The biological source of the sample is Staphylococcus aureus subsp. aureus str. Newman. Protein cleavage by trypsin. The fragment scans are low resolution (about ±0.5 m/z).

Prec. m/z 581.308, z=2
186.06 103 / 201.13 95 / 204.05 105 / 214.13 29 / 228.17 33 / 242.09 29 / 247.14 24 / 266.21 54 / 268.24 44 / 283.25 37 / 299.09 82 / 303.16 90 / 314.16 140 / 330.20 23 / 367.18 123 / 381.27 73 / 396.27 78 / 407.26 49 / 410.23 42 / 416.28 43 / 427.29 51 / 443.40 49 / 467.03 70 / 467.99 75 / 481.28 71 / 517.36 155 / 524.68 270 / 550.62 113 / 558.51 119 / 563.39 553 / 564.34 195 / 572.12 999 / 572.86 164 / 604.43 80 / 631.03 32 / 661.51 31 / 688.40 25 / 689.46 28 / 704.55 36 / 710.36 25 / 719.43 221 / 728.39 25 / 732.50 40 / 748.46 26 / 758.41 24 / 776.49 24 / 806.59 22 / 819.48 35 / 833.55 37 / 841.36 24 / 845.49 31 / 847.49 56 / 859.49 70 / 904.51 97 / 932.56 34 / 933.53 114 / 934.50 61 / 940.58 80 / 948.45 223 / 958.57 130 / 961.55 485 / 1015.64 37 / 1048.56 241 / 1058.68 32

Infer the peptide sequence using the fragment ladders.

The precursor is at m/z 581.308, its charge is 2+, and its neutral mass is 1160.601 Da.

y fragments, read from the C-terminus, starting with one water and one proton (19.018):
y2 204.05: +185.03 = a mass that would fit A + N, or G + K/Q
y3 303.16: +99.11 = V
y4 416.28: +113.12 = L/I
y5 517.36: +101.08 = T
y6 604.43: +87.07 = S
y7 719.43: +115.00 = D
y8 847.49: +128.06 = K/Q
y9 904.51: +57.02 = G
y10 961.55: +57.04 = G
y11 1048.56: +87.01 = S
Subtract the last y ion from the whole peptide (MH+): 113.05 = L/I

In the b series, reading runs from the N-terminus and begins at a proton (1.007):
b2 201.13: +200.12 = a mass that would fit A + E, or L/I + S, or T + V
b ion 443.40: +242.27 = a mass that would fit E + L/I, or K/Q + N
b ion 859.49: +416.09 = an unread stretch
b ion 958.57: +99.08 = V
b ion 1015.64: +57.07 = G
From the last b ion to the whole peptide (MH+ - H2O): 127.96 = K/Q

Peptide: ISGGQDSTLVGK | calculated mass: 1160.604 Da. Note that the steps do not separate L from I or K from Q.

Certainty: 0.99
Assignments: 186.06 = y2-18 | 201.13 = b2 | 204.05 = y2 | 303.16 = y3 | 416.28 = y4 | 443.40 = b5 | 481.28 = y10^2+ | 517.36 = y5 | 524.68 = y11^2+ | 572.12 = p-18^2+ | 604.43 = y6 | 719.43 = y7 | 728.39 = b8-18 | 841.36 = b9-18 | 847.49 = y8 | 859.49 = b9 | 904.51 = y9 | 940.58 = b10-18 | 958.57 = b10 | 961.55 = y10 | 1015.64 = b11 | 1048.56 = y11